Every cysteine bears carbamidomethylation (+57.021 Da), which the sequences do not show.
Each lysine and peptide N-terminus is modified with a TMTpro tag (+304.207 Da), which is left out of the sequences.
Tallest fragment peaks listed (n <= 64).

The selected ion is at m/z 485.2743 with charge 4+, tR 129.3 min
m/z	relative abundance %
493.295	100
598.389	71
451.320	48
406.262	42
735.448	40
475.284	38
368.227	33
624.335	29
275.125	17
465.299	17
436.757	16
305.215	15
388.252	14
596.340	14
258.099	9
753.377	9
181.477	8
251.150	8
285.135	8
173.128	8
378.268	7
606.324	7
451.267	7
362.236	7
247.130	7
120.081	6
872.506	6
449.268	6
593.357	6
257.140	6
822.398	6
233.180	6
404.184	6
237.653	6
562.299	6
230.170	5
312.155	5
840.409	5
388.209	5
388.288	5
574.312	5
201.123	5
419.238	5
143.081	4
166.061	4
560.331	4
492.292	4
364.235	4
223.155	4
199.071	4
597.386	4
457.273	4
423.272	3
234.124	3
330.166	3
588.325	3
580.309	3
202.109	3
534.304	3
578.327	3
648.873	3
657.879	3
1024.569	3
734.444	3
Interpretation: TSMESLIHHFK [secure, 99%]
PTMs: only the fixed ones
Elemental formula: C75[13C]14H142N18[15N]4O23S
Error: -0.5 ppm
Intensity explained: 81%
Bond coverage: 9 of 10
Precursor neutral mass: 1937.068 Da
Stretches of unproven order: none
Peak identities: 120.08 is immonium F | 173.13 is internal-SL-CO | 201.12 is internal-SL | 223.16 is internal-IH-CO | 247.13 is internal-HH-CO | 251.15 is internal-IH | 257.14 is internal-HF-CO | 275.13 is internal-HH | 285.14 is internal-HF | 305.22 is tag ion | 312.16 is internal-ESL-H2O | 330.17 is internal-ESL | 364.24 is internal-LIH | 368.23 is y3^2+ | 378.27 is a1 | 388.21 is internal-IHH | 406.26 is b1 | 436.76 is y4^2+ | 451.27 is internal-SLIH | 451.32 is y1 | 465.30 is a2 | 475.28 is b2-H2O | 493.30 is b2 | 593.36 is y7^2+ | 596.34 is a3 | 598.39 is y2 | 606.32 is b3-H2O | 624.34 is b3 | 648.87 is y8-H2O^2+ | 657.88 is y8^2+ | 735.45 is y3 | 753.38 is b4 | 822.40 is b5-H2O | 840.41 is b5 | 872.51 is y4

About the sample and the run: Species in the dataset: Homo sapiens and Mus musculus. The sample: run type: fraction series; material: hippocampus; tmt channels: wild type and Crbn knockout mice (4 each); fraction: 14. Protein cleavage by trypsin. How were the spectra acquired? On Orbitrap Eclipse, using HCD.